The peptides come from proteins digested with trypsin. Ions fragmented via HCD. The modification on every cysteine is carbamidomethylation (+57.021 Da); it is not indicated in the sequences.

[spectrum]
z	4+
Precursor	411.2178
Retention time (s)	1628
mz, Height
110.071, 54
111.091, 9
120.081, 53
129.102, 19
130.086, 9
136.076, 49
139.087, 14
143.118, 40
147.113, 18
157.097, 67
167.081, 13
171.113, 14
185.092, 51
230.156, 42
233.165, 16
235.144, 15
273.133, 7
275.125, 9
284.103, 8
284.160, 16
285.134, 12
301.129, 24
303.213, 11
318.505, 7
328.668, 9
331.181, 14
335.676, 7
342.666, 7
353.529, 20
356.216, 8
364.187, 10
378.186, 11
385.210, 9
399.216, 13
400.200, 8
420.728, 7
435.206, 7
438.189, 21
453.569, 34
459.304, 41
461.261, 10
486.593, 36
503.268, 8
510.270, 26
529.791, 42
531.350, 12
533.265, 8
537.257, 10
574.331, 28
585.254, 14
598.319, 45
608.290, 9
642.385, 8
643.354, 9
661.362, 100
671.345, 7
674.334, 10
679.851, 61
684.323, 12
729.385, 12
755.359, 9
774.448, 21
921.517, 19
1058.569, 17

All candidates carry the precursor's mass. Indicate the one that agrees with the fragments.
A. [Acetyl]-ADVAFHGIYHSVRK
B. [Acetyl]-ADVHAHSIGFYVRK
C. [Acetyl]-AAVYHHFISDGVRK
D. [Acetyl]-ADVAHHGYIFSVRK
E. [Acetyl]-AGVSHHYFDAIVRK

C
Matched b and y ions by option: 3 for A, 3 for B, 22 for C, 3 for D and 4 for E.

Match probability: 0.99
Identified fragments: H immonium 110.071, F immonium 120.081, y1-18 129.102, y1-17 130.086, Y immonium 136.076, internal AV-28 143.118, y1 147.113, a2 157.097, b2-18 167.081, internal AV 171.113, b2 185.092, y4^2+ 230.156, internal YH-28 273.133, internal HH 275.125, b3 284.160, internal HF 285.134, internal YH 301.129, y2 303.213, y6^2+ 331.181, y9^3+ 353.529, y10^3+ 399.216, internal VYH 400.200, internal YHH 438.189, y11^3+ 453.569, y4 459.304, y8^2+ 461.261, y12^3+ 486.593, y13^3+ 510.270, y9^2+ 529.791, internal VYHH 537.257, y5 574.331, internal YHHF 585.254, y10^2+ 598.319, y6-18 643.354, y6 661.362, y11-17^2+ 671.345, y11^2+ 679.851, y12^2+ 729.385, y7 774.448, y8 921.517, y9 1058.569